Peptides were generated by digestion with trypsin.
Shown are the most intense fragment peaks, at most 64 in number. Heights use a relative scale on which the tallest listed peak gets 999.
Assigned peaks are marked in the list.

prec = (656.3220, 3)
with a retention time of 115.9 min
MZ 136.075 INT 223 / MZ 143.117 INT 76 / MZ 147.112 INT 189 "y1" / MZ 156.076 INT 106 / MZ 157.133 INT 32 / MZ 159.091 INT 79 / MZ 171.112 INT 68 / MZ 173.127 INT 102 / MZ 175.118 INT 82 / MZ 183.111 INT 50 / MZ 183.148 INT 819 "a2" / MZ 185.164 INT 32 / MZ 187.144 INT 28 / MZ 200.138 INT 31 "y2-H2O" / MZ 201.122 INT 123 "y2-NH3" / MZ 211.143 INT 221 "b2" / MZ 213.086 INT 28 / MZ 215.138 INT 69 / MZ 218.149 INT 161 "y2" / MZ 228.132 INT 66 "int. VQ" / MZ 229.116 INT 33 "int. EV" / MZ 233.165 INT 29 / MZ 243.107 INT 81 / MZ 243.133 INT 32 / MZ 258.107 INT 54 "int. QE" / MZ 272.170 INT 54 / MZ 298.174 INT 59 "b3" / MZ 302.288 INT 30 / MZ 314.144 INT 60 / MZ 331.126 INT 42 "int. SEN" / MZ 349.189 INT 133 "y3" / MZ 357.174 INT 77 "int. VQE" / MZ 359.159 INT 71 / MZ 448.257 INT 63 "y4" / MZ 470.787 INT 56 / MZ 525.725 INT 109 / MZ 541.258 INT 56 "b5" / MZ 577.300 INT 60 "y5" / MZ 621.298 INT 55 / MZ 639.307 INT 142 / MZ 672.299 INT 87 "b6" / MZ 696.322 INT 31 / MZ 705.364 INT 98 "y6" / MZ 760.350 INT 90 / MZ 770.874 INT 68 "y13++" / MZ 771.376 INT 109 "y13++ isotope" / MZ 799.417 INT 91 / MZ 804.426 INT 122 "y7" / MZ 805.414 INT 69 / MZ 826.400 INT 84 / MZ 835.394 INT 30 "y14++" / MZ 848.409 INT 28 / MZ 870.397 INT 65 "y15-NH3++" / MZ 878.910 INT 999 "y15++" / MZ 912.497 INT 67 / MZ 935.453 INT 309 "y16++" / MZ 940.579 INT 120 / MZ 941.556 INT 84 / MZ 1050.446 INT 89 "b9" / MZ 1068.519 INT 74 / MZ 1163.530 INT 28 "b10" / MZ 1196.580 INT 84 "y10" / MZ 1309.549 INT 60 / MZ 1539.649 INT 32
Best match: PISENMVQEIVQEVMAK plus a sodium ion in place of a proton (+21.982 Da), site not determined
Certainty: fairly high, 90%